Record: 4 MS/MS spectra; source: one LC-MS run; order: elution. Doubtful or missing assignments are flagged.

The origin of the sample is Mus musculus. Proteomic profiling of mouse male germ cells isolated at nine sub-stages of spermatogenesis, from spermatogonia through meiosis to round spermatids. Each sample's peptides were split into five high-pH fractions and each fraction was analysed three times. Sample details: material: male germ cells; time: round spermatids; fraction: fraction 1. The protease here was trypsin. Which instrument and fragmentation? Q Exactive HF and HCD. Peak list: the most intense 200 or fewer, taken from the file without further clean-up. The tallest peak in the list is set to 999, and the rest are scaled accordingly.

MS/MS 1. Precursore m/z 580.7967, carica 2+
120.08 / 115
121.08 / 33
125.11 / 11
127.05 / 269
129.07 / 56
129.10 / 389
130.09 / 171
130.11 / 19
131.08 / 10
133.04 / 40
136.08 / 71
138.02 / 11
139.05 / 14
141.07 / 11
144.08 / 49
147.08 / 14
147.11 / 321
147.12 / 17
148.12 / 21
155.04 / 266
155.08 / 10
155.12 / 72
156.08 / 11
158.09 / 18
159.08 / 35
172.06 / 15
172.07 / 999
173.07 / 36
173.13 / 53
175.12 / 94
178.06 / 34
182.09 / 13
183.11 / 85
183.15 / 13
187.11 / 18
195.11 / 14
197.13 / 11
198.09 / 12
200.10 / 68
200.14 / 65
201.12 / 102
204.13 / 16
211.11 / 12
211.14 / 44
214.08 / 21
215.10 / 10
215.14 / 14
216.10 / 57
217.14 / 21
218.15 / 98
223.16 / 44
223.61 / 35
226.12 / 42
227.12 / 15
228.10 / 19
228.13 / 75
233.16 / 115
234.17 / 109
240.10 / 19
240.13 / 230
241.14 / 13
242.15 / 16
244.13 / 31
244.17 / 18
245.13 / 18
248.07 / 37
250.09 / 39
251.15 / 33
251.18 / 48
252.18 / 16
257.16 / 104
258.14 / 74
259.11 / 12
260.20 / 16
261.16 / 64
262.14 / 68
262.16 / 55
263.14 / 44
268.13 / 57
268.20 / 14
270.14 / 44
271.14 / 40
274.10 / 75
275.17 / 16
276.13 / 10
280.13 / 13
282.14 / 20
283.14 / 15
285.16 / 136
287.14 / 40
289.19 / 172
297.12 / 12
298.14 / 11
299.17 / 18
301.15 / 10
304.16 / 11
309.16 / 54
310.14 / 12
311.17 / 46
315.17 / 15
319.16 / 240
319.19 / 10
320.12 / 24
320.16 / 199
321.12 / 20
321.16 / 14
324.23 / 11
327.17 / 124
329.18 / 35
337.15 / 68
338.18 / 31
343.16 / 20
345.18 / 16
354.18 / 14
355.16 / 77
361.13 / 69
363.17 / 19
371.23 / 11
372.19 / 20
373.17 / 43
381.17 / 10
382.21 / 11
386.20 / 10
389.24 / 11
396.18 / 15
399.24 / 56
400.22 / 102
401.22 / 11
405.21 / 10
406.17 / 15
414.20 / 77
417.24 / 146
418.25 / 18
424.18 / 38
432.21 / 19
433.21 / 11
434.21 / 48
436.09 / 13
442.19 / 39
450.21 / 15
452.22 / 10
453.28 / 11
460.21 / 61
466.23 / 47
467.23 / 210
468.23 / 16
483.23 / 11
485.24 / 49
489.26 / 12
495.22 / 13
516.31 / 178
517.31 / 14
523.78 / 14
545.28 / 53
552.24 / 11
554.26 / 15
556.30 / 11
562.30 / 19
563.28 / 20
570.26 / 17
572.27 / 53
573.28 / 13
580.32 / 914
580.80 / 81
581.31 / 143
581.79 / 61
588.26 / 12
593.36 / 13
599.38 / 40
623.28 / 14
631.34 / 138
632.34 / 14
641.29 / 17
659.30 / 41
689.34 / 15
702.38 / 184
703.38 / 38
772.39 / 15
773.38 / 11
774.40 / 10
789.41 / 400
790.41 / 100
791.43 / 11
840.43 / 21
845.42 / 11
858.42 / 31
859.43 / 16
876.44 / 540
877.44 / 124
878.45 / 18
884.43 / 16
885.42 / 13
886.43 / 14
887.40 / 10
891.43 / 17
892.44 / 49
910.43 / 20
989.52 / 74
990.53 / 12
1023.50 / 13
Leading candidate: GNLSSADVQAAK (confident, 99%)
Mods: none
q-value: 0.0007
Neutral mass: 1159.579 Da
Order not fixed by the main ion series: G1-N2
Identified fragments: 172.07 (b2) | 876.44 (y9) | 789.41 (y8) | 129.10 (y1-H2O) | 147.11 (y1) | 155.04 (b2-NH3) | 702.38 (y7) | 516.31 (y5) | 289.19 (y3) | 130.09 (y1-NH3) | 417.24 (y4) | 631.34 (y6) | 285.16 (b3) | 877.44 (y9 M+1) | 257.16 (a3) | 201.12 (y2-NH3) | 400.22 (y4-NH3) | 790.41 (y8 M+1) | 218.15 (y2) | 580.80 (precursor²⁺) | 414.20 (int ADVQ) | 355.16 (b4-NH3) | 228.13 (int NL) | 989.52 (y10) | 361.13 (int SSAD) | 200.10 (int QA) | 200.14 (y2-H2O) | 268.13 (b3-NH3) | 399.24 (y4-H2O) | 144.08 (a2) | 373.17 (int SADV) | 271.14 (int QAA) | 442.19 (b5-NH3) | 703.38 (y7 M+1) | 173.07 (b2 M+1) | 159.08 (int SA) | 858.42 (y9-H2O) | 148.12 (y1 M+1) | 372.19 (b4) | 343.16 (int DVQ) | 130.11 (y1-H2O M+1) | 299.17 (int VQA) | 187.11 (int DV-CO) | 878.45 (y9 M+2) | 418.25 (y4 M+1) | 859.43 (y9-H2O M+1) | 315.17 (int NLS) | 772.39 (y8-NH3) | 632.34 (y6 M+1) | 517.31 (y5 M+1) | 354.18 (b4-H2O) | 141.07 (int SA-H2O) | 401.22 (y4-NH3 M+1) | 386.20 (y8-H2O²⁺) | 215.10 (int DV) | 131.08 (int SA-CO)

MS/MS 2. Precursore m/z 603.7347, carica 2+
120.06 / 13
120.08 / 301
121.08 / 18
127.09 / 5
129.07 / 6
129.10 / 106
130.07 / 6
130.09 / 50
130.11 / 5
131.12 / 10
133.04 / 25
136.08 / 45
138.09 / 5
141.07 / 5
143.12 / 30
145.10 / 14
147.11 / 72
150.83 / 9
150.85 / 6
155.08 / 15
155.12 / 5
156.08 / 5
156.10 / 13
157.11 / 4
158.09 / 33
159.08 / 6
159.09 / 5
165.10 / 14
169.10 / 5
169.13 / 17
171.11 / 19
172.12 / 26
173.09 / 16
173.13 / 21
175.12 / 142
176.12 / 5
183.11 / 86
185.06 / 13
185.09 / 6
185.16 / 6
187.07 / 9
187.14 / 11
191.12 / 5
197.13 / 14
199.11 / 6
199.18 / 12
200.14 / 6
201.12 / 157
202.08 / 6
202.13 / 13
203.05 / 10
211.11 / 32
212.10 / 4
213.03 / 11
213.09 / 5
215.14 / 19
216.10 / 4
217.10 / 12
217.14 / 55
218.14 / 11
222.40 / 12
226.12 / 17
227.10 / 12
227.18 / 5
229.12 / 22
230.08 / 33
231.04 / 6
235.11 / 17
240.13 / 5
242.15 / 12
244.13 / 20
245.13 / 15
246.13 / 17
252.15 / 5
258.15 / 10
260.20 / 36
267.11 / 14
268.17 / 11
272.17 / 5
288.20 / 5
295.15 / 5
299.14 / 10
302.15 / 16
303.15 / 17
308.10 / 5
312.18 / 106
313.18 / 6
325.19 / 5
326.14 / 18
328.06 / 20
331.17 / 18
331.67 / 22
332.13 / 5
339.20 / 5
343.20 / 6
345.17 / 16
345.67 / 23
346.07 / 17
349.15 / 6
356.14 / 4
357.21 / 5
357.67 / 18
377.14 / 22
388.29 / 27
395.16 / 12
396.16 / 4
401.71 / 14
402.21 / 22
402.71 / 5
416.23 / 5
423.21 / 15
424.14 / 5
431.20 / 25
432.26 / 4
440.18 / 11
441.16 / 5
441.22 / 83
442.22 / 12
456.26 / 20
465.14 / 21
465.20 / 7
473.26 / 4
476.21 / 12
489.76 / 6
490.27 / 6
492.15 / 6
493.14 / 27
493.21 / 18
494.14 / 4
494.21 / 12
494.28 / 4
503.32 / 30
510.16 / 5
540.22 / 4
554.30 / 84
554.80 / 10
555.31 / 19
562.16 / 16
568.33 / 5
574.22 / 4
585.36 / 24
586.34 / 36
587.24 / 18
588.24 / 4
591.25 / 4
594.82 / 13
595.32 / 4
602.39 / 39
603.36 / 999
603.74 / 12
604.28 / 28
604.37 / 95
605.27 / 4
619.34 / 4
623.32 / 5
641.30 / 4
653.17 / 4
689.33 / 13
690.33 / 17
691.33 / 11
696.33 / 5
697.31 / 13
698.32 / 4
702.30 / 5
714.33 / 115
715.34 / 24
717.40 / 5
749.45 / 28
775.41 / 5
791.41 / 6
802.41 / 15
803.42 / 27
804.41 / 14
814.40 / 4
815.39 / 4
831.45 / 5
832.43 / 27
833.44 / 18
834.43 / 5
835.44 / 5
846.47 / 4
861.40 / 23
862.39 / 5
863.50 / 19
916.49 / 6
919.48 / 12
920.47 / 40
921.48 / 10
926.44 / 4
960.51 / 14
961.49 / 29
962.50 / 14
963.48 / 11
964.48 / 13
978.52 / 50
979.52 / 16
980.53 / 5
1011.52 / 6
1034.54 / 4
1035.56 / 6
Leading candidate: C[+39.9949]SDFC[+57.0215]IEHR (leaning, 75%)
Neutral mass: 1205.455 Da
Identified fragments: 120.08 (F immonium) | 175.12 (y1) | 714.33 (y5) | 312.18 (y2) | 554.30 (y4) | 441.22 (y3) | 158.09 (y1-NH3) | 493.14 (b4) | 133.04 (C(cam) immonium) | 431.20 (y6²⁺) | 715.34 (y5 M+1) | 861.40 (y6) | 465.14 (a4) | 328.06 (b3-H2O) | 555.31 (y4 M+1) | 121.08 (F immonium M+1) | 357.67 (y5²⁺) | 346.07 (b3) | 423.21 (y3-H2O) | 697.31 (y5-NH3) | 603.74 (precursor²⁺) | 442.22 (y3 M+1) | 213.03 (b2-H2O) | 203.05 (a2) | 349.15 (y5-NH3²⁺) | 231.04 (b2) | 313.18 (y2 M+1) | 510.16 (int SDFC[+57.0215]) | 295.15 (y2-NH3) | 176.12 (y1 M+1) | 696.33 (y5-H2O) | 653.17 (b5) | 494.14 (b4 M+1) | 698.32 (y5-NH3 M+1) | 540.22 (int C[+57.0215]IEH) | 157.11 (y1-H2O)

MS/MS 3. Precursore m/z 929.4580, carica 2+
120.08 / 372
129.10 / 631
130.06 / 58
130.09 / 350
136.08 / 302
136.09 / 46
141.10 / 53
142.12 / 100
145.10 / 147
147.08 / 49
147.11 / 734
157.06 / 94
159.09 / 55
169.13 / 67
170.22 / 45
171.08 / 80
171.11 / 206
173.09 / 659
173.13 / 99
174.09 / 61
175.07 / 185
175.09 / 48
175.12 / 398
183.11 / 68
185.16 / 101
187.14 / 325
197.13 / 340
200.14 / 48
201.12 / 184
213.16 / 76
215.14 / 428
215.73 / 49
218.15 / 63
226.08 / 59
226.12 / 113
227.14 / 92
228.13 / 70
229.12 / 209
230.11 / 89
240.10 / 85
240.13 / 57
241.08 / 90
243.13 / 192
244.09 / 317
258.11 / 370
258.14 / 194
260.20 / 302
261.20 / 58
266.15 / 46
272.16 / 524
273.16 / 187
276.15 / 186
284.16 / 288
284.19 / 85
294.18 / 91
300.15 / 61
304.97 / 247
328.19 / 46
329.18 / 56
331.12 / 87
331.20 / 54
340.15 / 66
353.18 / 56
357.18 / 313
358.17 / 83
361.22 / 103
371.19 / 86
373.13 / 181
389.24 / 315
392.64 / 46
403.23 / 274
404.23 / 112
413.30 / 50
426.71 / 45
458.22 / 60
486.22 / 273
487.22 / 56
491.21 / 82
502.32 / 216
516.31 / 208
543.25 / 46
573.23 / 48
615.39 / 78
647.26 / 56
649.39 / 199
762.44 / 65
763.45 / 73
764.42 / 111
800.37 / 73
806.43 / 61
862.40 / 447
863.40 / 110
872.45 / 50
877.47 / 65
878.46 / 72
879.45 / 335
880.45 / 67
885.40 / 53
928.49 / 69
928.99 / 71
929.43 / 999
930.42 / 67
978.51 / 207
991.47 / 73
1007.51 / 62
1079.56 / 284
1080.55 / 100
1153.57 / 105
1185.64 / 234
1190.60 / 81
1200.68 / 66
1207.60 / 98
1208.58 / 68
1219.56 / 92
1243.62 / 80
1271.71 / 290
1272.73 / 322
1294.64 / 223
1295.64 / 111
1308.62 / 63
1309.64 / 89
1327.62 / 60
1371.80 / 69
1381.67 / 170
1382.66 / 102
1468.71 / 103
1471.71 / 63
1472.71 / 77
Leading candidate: LTSSSSSQTVDDFLLEK isolated at M+1 (confident, 99%)
Mods: none
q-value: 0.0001
Neutral mass: 1856.901 Da (M+1 peak)
Order not fixed by the main ion series: L1-T2
Identified fragments: 147.11 (y1) | 129.10 (y1-H2O) | 862.40 (y7-NH3) | 215.14 (b2) | 120.08 (F immonium) | 130.09 (y1-NH3) | 197.13 (b2-H2O) | 879.45 (y7) | 187.14 (a2) | 389.24 (y3) | 284.16 (b3-H2O) | 1079.56 (y9) | 1294.64 (y11) | 502.32 (y4) | 978.51 (y8) | 649.39 (y5) | 258.14 (y2-H2O) | 276.15 (y2) | 1381.67 (y12) | 764.42 (y6) | 1295.64 (y11 M+1) | 863.40 (y7-NH3 M+1) | 1468.71 (b14) | 1207.60 (y10) | 371.19 (b4-H2O) | 491.21 (int DDFL) | 1190.60 (y10-NH3) | 880.45 (y7 M+1) | 458.22 (b5-H2O) | 329.18 (int QTV)

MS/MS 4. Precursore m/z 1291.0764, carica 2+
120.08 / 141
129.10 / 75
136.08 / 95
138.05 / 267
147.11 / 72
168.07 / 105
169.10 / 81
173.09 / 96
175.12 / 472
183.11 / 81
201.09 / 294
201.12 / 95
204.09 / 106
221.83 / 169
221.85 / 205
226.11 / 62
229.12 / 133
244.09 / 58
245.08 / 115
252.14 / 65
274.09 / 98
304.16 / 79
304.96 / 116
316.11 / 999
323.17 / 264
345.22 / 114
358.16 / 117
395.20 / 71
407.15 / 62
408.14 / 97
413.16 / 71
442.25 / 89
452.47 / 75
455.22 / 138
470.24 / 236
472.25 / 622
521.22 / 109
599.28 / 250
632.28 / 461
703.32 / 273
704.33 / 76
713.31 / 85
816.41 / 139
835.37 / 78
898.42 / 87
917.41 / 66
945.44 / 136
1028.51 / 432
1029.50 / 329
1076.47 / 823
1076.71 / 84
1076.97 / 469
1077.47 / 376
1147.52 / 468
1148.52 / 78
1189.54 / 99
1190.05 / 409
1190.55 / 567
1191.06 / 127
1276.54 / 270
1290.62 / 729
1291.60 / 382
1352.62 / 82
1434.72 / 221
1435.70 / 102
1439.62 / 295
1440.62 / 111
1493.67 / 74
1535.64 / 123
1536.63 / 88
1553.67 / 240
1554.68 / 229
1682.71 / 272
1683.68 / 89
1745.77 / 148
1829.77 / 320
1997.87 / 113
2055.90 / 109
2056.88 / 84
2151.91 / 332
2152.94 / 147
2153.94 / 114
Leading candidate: AEDLPGPAFENYEAMELAC[+57.0215]PAER isolated at M+1 (fairly confident, 90%)
Mods: carbamidomethylation on C19
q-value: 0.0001
Neutral mass: 2580.138 Da (M+1 peak)
Order not fixed by the main ion series: A1-E2, P5-G6, P7-A8, P20-A21
Identified fragments: 316.11 (b3) | 1076.47 (y9) | 472.25 (y4) | 175.12 (y1) | 1147.52 (y10) | 632.28 (y5) | 1077.47 (y9 M+1) | 2151.91 (y19) | 1829.77 (y15) | 1439.62 (y12) | 201.09 (b2) | 703.32 (y6) | 1682.71 (y14) | 1276.54 (y11) | 323.17 (int PGPA) | 599.28 (int PGPAFE) | 1553.67 (y13) | 470.24 (int PGPAF) | 1554.68 (y13 M+1) | 120.08 (F immonium) | 816.41 (y7) | 455.22 (y4-NH3) | 945.44 (y8) | 229.12 (int DL) | 1535.64 (y13-H2O) | 358.16 (int EDL) | 245.08 (int ED) | 1997.87 (y17) | 1440.62 (y12 M+1) | 173.09 (a2) | 136.08 (Y immonium) | 201.12 (int DL-CO) | 898.42 (b9) | 169.10 (int PA) | 304.16 (y2) | 1148.52 (y10 M+1) | 704.33 (y6 M+1) | 244.09 (int EN)